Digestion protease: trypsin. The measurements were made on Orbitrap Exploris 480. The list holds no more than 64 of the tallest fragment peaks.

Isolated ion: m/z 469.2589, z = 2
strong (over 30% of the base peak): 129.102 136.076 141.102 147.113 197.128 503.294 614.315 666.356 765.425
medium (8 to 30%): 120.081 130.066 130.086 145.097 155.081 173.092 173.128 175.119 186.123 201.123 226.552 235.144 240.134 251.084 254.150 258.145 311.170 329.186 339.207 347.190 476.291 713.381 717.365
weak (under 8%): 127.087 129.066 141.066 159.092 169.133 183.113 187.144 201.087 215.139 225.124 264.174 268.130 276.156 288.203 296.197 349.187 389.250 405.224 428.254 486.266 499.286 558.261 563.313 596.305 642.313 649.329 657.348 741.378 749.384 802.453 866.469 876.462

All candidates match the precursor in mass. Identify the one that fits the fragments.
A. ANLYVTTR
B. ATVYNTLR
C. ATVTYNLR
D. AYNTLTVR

ATVYNTLR, candidate B. Matched b and y ions per candidate: 3 for A, 8 for B, 6 for C and 2 for D.

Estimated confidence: 0.99
Peak labels: 136.076 Imm-Y, 145.097 a2, 155.081 b2-H2O, 173.092 b2, 175.119 y1, 254.150 b3-H2O, 288.203 y2, 389.250 y3, 486.266 y4-NH3, 503.294 y4, 649.329 y5-NH3, 666.356 y5, 765.425 y6, 866.469 y7